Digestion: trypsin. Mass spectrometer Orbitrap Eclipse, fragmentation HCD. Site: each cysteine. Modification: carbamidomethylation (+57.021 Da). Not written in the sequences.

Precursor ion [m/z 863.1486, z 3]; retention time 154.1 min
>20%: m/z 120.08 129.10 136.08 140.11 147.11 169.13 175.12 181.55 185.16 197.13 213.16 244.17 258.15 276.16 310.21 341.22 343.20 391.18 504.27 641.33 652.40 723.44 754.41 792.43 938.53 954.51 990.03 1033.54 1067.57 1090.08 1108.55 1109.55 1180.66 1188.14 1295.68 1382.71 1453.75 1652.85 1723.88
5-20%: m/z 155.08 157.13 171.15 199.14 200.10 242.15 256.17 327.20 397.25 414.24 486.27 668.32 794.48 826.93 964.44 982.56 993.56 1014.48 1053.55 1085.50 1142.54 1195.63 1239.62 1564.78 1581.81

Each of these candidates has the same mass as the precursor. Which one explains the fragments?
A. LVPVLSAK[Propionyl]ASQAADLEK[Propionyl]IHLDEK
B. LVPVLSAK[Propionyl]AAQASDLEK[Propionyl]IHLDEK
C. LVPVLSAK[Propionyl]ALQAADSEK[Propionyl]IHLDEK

Choose B, LVPVLSAK[Propionyl]AAQASDLEK[Propionyl]IHLDEK. b and y ion matches: 20 for A, 23 for B and 18 for C.

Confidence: highly likely, 90%
Fragment matches: 147.11 (y1), 276.16 (y2), 391.18 (y3), 504.27 (y4), 641.33 (y5), 754.41 (y6), 938.53 (y7), 1067.57 (y8), 1180.66 (y9), 1295.68 (y10), 1382.71 (y11), 1453.75 (y12), 1581.81 (y13), 1652.85 (y14), 826.93 (y14(2+)), 1723.88 (y15), 954.51 (y16(2+)), 990.03 (y17(2+)), 1033.54 (y18(2+)), 1090.08 (y19(2+)), 1188.14 (y21(2+)), 792.43 (y21(3+)), 213.16 (b2), 310.21 (b3), 129.10 (y1-H2O), 258.15 (y2-H2O), 1564.78 (y13-NH3), 185.16 (a2), 169.13 (internal VP-CO), 197.13 (internal VP), 200.10 (internal AQ), 256.17 (internal AK[Propionyl]), 327.20 (internal AK[Propionyl]A), 343.20 (internal SAK[Propionyl]), 397.25 (internal PVLS), 414.24 (internal SAK[Propionyl]A), 652.40 (internal PVLSAK[Propionyl])